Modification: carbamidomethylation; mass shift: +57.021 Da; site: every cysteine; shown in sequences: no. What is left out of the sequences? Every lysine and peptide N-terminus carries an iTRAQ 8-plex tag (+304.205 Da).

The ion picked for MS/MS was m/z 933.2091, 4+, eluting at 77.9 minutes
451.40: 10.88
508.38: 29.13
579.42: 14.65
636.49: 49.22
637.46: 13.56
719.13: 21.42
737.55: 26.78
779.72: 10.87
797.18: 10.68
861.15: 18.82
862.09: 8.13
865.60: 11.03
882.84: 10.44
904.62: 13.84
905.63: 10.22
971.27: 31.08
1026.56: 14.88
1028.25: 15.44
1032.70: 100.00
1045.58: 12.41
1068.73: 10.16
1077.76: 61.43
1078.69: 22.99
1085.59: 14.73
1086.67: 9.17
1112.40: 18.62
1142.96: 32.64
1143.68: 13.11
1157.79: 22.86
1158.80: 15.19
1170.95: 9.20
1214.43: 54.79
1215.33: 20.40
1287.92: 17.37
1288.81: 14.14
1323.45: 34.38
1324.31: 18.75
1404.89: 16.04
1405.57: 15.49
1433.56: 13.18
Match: DIGEEM[+15.9949]LQHAFEGYNVCIFAYGQTGAGK
Confidence: 0.99
Close rivals: -
Modified residues: oxidation on M6; Molecular formula: C151[13C]14H249N41[15N]2O51S2; Calculated monoisotopic mass: 3728.8064 Da; Precursor error: +0.2 ppm; Intensity explained: 58%; Bond coverage: 16 of 27; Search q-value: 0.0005; Neutral mass: 3728.807 Da
Peaks accounted for: 451.40 -> y1, 508.38 -> y2, 579.42 -> y3, 636.49 -> y4, 637.46 -> y4 iso1, 737.55 -> y5, 861.15 -> b12 2+, 865.60 -> y6, 904.62 -> y7-H2O, 905.63 -> y7-H2O iso1, 971.27 -> b14 2+, 1028.25 -> b15 2+, 1077.76 -> b16 2+, 1085.59 -> y8, 1086.67 -> y8 iso1, 1143.68 -> y18 2+, 1157.79 -> b17 2+, 1214.43 -> b18 2+, 1287.92 -> b19 2+, 1323.45 -> b20 2+, 1404.89 -> b21 2+, 1433.56 -> b22 2+ or y23-NH3 2+

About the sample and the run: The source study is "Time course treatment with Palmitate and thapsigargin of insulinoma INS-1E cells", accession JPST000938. The sample was obtained from Rattus rattus. Sample details: material: INS-1E insulinoma cells; strain: INS-1E. Proteins were cut into peptides with trypsin. Instrument: LTQ Orbitrap Velos (fragmentation by CID). Expect fragment mass errors of up to 0.5 m/z.